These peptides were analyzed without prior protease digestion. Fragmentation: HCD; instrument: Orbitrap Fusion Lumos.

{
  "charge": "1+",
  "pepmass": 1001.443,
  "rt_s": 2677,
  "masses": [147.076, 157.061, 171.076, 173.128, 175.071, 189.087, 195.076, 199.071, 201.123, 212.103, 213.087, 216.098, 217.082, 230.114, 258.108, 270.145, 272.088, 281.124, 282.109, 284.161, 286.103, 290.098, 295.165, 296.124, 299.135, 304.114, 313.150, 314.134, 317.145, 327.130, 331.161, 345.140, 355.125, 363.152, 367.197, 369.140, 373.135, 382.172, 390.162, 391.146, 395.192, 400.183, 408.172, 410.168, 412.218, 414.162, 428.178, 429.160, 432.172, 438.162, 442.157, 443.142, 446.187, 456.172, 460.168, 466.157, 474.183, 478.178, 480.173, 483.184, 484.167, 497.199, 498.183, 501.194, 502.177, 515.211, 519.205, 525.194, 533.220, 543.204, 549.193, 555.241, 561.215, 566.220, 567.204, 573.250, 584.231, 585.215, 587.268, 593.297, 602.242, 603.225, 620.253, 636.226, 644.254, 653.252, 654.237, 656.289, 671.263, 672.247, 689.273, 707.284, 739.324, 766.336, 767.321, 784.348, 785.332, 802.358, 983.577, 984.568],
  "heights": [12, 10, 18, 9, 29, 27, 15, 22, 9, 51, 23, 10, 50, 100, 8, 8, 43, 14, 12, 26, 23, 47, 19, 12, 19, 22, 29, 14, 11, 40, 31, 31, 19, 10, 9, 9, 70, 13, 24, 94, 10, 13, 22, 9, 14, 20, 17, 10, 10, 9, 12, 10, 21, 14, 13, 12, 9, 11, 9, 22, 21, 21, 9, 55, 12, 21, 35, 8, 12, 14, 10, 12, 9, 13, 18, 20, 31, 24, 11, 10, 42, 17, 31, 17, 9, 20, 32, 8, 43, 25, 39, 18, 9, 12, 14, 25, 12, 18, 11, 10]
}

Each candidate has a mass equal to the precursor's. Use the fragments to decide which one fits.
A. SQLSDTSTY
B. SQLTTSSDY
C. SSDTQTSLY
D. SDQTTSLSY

The answer is SSDTQTSLY, option C. The b and y ion matches total 1 for A, 1 for B, 7 for C and 3 for D.

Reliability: 99%
Fragment matches: 295.165 is y2; 175.071 is b2; 290.098 is b3; 391.146 is b4; 519.205 is b5; 620.253 is b6; 707.284 is b7; 593.297 is y5-H2O; 373.135 is b4-H2O; 501.194 is b5-H2O; 502.177 is b5-NH3; 602.242 is b6-H2O; 603.225 is b6-NH3; 689.273 is b7-H2O; 802.358 is b8-H2O; 147.076 is a2; 363.152 is a4; 286.103 is int. SDT-H2O; 299.135 is int. QTS-H2O; 304.114 is int. SDT; 313.150 is int. TQT-H2O; 317.145 is int. QTS; 327.130 is int. DTQ-H2O; 331.161 is int. TQT; 345.140 is int. DTQ; 432.172 is int. SDTQ; 446.187 is int. DTQT